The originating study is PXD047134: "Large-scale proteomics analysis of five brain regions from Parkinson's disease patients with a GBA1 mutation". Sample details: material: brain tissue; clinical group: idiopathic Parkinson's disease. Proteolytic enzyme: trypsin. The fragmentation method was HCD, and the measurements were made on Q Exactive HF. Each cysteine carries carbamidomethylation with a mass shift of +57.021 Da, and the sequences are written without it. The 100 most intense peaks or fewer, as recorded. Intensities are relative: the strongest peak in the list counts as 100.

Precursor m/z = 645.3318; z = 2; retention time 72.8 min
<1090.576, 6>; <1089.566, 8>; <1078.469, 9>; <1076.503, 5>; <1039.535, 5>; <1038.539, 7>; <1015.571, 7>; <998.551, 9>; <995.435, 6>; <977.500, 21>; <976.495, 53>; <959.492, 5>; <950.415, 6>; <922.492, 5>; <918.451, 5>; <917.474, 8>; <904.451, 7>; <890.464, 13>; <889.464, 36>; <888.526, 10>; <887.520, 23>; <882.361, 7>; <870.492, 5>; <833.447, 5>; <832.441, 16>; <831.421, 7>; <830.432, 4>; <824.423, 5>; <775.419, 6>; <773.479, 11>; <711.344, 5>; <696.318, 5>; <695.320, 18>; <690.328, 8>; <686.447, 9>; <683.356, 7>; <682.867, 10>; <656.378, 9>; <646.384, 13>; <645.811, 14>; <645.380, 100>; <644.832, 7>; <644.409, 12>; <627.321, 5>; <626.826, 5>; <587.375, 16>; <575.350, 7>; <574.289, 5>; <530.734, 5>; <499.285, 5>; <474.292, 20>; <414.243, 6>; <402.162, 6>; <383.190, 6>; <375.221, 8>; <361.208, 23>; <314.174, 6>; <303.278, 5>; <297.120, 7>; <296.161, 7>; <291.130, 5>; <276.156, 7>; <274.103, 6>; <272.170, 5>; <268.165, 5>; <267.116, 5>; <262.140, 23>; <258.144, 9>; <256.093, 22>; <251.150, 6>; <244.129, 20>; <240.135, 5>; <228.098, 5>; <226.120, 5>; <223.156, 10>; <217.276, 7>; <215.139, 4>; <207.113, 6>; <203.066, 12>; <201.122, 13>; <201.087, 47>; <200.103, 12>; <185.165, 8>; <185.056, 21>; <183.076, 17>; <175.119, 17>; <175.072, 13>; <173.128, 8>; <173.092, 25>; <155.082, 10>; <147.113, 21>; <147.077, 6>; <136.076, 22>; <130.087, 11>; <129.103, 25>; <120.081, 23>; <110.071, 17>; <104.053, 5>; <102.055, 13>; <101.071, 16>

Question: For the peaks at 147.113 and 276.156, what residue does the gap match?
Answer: The spacing comes out at 129.043. That corresponds to glutamate (E), residue mass 129.043.

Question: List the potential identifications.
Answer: EALSGGEASLVEK, 99%

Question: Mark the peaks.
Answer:
y10	976.495
b2	201.087
y9	889.464
y1-H2O	129.103
a2	173.092
y1	147.113
y10+i	977.500
b2-H2O	183.076
y8	832.441
y9+i	890.464
a1	102.055
y1-NH3	130.087
y2-H2O	258.144
y3	375.221
y2	276.156
b3-H2O	296.161
y7	775.419
b3	314.174
b4-H2O	383.190
y8+i	833.447

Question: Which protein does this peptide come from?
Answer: MAP7 domain-containing protein 2 (MAP7D2, Q96T17), residues 243 to 255.

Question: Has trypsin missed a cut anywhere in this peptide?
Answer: None present.

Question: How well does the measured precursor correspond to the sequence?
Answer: Theory gives m/z 645.3328; the error is then -1.6 ppm.

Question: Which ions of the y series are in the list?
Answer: y1, y2, y3, y7, y8, y9 and y10.